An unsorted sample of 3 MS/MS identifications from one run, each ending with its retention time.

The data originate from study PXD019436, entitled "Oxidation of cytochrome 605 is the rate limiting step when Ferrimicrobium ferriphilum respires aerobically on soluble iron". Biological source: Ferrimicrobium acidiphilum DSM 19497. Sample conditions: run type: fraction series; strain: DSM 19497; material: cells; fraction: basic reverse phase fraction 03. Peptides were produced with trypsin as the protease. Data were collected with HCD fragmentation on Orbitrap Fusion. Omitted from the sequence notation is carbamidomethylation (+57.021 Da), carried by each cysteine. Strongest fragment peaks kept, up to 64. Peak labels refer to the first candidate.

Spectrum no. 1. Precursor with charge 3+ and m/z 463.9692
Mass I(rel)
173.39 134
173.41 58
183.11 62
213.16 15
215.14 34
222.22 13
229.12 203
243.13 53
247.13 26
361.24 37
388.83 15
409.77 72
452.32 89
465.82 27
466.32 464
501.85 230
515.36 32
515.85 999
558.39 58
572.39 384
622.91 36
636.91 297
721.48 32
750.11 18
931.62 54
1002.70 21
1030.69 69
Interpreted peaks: 213.16 = int LV, 215.14 = int IE-CO, 229.12 = y2-H2O, 243.13 = int IE, 247.13 = y2, 361.24 = b6 2+, 409.77 = b7 2+, 466.32 = b8 2+, 515.85 = b9 2+, 572.39 = b10 2+, 636.91 = b11 2+, 721.48 = b6, 931.62 = b8, 1002.70 = a9, 1030.69 = b9
Top candidate: RRPLVVPLVIEV
Conf.: very high
Alternative assignments: -
Recorded at 40.7 min

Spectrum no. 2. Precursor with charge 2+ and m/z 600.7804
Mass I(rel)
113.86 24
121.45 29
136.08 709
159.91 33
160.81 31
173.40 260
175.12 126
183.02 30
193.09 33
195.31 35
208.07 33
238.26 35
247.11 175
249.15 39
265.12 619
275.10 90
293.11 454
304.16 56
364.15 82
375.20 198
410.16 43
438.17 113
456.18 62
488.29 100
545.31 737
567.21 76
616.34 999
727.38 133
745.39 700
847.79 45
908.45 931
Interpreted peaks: 136.08 = imm Y, 175.12 = y1, 265.12 = a2, 275.10 = b2-H2O, 293.11 = b2, 304.16 = y2, 364.15 = int YEA, 375.20 = y3, 438.17 = b3-H2O, 456.18 = b3, 488.29 = y4, 545.31 = y5, 567.21 = b4-H2O, 616.34 = y6, 727.38 = y7-H2O, 745.39 = y7, 908.45 = y8
Top candidate: EYYEAGLAER
Conf.: very high
Alternative assignments: -
Recorded at 27.0 min

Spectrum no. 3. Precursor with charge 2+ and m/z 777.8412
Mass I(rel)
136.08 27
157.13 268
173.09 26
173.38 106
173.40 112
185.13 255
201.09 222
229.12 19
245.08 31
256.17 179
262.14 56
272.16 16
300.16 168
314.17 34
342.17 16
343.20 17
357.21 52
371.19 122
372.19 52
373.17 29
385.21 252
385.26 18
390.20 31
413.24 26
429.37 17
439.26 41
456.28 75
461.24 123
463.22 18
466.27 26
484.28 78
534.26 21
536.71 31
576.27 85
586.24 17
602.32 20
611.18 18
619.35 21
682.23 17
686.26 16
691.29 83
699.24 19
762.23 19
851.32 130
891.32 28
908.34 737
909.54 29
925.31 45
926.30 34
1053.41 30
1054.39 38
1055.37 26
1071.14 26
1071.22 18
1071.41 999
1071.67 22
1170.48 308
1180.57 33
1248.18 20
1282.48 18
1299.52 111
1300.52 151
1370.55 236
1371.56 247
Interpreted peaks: 136.08 = imm Y, 157.13 = a2, 173.09 = int AE-CO, 185.13 = b2, 201.09 = int AE, 229.12 = int EV, 256.17 = b3, 262.14 = y2, 300.16 = int AEV, 314.17 = int IAE, 357.21 = a4, 372.19 = y3-H2O, 373.17 = y3-NH3, 385.21 = b4, 390.20 = y3, 413.24 = int IAEV, 456.28 = a5, 461.24 = y4, 466.27 = b5-H2O, 484.28 = b5, 576.27 = y5, 691.29 = y6, 851.32 = y7, 891.32 = y8-NH3, 908.34 = y8, 1053.41 = y9-H2O, 1054.39 = y9-NH3, 1071.41 = y9, 1170.48 = y10, 1299.52 = y11, 1300.52 = y11 isotope, 1370.55 = y12, 1371.56 = y12 isotope
Top candidate: AIAEVYGCDDAQDK
Conf.: very high
Alternative assignments: -
Recorded at 25.4 min